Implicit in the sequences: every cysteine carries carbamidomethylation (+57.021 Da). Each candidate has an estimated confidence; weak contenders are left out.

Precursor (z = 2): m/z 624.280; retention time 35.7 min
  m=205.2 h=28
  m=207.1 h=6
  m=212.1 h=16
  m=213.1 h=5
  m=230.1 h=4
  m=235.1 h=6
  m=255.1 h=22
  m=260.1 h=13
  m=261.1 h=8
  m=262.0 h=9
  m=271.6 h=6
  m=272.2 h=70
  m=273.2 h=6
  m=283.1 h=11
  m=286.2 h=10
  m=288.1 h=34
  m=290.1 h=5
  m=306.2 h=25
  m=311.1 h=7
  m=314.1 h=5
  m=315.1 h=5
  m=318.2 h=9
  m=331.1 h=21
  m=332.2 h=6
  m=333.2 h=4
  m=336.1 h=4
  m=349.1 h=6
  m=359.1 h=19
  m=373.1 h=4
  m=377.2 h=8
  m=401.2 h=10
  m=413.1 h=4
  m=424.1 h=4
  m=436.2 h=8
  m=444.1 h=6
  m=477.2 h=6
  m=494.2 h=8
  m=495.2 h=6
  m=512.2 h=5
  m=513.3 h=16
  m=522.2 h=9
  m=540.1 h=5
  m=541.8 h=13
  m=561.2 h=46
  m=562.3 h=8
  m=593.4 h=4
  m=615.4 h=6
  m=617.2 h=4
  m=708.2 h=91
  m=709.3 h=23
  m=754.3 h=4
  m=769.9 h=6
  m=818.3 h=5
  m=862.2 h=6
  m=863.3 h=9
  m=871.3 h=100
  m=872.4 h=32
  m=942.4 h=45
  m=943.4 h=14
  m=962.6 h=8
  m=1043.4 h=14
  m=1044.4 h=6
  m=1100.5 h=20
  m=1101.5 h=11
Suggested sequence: FGTAYFCEPR
Reliability: 99%
PTMs: only the fixed ones; Molecular formula: C57H78N14O16S; Monoisotopic mass: 1246.5441 Da; Share of listed intensity explained: 73%; Bonds covered: 8 of 9; Source protein: H2HPP isomerase (bacB, P39639); Residues: 190-199
Peak assignments: 205.2 is b2; 255.1 is y2-NH3; 272.2 is y2; 288.1 is b3-H2O; 306.2 is b3; 349.1 is a4; 359.1 is b4-H2O; 377.2 is b4; 401.2 is y3; 436.2 is y6 2+; 513.3 is y8-H2O 2+; 522.2 is b5-H2O or y8 2+; 541.8 is y9-H2O 2+; 561.2 is y4; 562.3 is y4 M+1; 615.4 is precursor-H2O 2+; 708.2 is y5; 709.3 is y5 M+1; 871.3 is y6; 872.4 is y6 M+1; 942.4 is y7; 943.4 is y7 M+1; 1043.4 is y8; 1044.4 is y8 M+1; 1100.5 is y9; 1101.5 is y9 M+1

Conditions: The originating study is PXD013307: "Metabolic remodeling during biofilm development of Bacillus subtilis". Taxonomy: Bacillus subtilis subsp. subtilis NCIB 3610 = ATCC 6051 = DSM 10. Conditions of this sample: strain: NCIB 3610; material: pellicle biofilm cells; time: 32 h. Digestion protease: trypsin. How were the ions fragmented? By HCD. The fragment scans are low resolution (about ±0.5 m/z).